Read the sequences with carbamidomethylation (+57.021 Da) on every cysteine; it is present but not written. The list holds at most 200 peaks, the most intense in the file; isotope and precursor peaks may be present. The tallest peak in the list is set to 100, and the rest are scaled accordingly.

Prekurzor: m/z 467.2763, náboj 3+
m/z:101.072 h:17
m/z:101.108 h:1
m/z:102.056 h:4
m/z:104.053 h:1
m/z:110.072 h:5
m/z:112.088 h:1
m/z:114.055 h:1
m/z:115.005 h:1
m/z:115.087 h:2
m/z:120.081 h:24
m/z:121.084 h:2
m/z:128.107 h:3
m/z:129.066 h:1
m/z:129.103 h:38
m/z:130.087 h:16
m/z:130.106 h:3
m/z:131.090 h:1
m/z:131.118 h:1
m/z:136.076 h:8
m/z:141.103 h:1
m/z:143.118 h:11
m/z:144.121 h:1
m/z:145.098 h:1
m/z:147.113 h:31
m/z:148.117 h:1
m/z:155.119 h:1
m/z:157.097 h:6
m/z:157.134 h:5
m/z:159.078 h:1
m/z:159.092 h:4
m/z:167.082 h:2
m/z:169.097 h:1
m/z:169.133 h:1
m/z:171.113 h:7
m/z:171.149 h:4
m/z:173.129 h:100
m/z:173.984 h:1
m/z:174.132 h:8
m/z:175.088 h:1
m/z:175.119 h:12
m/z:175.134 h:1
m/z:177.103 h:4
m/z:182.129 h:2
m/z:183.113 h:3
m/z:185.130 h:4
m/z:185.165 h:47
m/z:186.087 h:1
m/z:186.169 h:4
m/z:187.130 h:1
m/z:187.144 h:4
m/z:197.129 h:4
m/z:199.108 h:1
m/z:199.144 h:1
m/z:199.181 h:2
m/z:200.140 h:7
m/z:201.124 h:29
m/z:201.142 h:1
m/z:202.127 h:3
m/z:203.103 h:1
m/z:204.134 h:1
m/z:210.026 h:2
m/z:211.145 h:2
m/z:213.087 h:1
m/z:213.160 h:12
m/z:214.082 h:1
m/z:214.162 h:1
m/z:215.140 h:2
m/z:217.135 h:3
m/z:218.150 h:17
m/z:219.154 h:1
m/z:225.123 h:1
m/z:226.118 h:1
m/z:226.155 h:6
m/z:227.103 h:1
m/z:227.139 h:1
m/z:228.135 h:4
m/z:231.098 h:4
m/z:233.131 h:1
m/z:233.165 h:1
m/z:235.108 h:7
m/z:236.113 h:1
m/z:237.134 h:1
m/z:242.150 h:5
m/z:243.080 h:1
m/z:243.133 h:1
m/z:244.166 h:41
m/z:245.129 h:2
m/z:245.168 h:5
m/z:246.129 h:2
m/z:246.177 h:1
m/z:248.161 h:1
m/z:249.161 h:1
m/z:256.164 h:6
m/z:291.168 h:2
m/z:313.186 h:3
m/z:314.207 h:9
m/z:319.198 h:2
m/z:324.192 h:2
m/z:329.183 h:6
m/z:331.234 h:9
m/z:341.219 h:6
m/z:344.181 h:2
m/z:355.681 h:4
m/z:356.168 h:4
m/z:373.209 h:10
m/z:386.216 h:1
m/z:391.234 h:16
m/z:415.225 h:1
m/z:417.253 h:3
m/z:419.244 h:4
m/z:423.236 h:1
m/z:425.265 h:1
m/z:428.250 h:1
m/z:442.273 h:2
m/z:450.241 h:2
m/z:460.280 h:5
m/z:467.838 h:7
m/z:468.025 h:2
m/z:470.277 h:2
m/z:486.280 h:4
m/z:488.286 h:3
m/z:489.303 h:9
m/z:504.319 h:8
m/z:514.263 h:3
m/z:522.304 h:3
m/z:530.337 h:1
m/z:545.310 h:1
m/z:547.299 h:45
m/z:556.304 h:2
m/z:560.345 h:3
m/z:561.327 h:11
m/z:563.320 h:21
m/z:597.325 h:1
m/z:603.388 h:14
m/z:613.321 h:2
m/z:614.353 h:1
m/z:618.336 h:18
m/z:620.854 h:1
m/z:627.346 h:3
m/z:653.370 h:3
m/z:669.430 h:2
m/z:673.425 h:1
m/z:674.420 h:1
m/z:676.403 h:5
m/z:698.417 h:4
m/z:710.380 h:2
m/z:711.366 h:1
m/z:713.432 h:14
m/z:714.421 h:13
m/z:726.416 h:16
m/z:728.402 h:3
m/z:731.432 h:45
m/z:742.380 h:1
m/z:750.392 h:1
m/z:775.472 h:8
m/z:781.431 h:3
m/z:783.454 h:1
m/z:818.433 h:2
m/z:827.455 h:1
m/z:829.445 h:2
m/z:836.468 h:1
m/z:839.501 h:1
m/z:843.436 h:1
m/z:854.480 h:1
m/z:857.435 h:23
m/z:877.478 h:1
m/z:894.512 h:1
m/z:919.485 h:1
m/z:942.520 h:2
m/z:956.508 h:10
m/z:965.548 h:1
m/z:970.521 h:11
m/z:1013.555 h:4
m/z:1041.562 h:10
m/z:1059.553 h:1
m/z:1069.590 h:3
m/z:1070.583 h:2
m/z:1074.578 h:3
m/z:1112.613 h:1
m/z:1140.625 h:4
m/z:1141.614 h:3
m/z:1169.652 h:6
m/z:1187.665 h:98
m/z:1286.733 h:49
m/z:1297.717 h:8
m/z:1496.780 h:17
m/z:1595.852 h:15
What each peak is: 147.11 y1, 218.15 y2, 331.23 y3, 460.28 y4, 561.33 y5, 1074.58 y9, 1187.67 y10, 1286.73 y11, 213.16 b2, 726.42 b6, 839.50 b7, 1069.59 b9, 129.10 y1-18, 130.09 y1-17, 200.14 y2-18, 201.12 y2-17, 314.21 y3-17, 1169.65 y10-18, 233.17 b4-17^2+, 185.17 a2, 698.42 a6, 344.18 internal-EIT, 514.26 internal-IRDE, 101.11 imm(K), 102.06 imm(E), 112.09 imm(R-17), 130.11 y1-18 M+1, 131.09 y1-17 M+1, 148.12 y1 M+1, 186.17 a2 M+1, 201.14 y2-18 M+1, 202.13 y2-17 M+1, 214.16 b2 M+1, 219.15 y2 M+1
Candidate: LVIRDEITELAK
Certainty: almost certain, 99%
Lower-ranked matches: none
Calculated monoisotopic mass: 1398.8082 Da
Precursor mass error: -0.8 ppm
Matched intensity: 35%
Backbone bonds with an ion: 9 of 11
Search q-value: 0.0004
From protein: Nitrate reductase, putative (Tb06.4M18.260, Q584V2)
Taxon: Trypanosoma brucei
Order taken from the database: R4-E6

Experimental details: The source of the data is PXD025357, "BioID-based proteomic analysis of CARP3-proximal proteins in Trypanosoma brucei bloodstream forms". The sample is from Trypanosoma brucei. Sample details: material: cells; time: bloodstream form. Protein digestion was performed with trypsin. Instrument used: Q Exactive. Processing: isotope clusters collapsed and converted to charge 1; other peaks left as measured.